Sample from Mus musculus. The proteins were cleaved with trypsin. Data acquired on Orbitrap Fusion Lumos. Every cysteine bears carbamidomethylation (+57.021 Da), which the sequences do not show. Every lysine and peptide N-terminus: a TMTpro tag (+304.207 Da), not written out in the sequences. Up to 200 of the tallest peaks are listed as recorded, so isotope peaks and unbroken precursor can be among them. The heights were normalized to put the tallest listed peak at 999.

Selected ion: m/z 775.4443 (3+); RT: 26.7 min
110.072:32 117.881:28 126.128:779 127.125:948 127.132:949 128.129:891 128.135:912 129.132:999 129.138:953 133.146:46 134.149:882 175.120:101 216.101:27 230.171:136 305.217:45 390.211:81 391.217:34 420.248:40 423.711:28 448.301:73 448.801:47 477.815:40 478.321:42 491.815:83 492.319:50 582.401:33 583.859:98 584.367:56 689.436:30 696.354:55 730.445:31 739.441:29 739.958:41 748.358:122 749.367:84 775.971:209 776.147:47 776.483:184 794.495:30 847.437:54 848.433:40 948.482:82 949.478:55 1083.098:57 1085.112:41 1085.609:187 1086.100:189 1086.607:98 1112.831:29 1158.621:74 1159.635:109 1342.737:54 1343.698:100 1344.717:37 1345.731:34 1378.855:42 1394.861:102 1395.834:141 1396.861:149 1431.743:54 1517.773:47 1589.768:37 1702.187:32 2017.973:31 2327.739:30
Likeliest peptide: KASSPSPLTVGTAESQR, probability 0.99
PTMs: only the fixed ones | Calculated mass: 2323.2993 Da | Share of listed intensity explained: 76% | Protein match: mRNA-decapping enzyme 1A (Dcp1a, Q91YD3) | Taxon: Mus musculus
Peak assignments: 175.120 y1, 390.211 y3, 748.358 y7, 847.437 y8, 948.482 y9, 1158.621 y11, 448.301 b3^2, 491.815 b4^2, 583.859 b6^2, 730.445 b9-H2O^2, 305.217 cleaved tag, 126.128 reporter ion, 127.125 reporter ion, 127.132 reporter ion, 128.129 reporter ion, 128.135 reporter ion, 129.132 reporter ion, 129.138 reporter ion, 133.146 reporter ion, 134.149 reporter ion, 391.217 y3 13C, 448.801 b3^2 13C, 492.319 b4^2 13C, 749.367 y7 13C, 949.478 y9 13C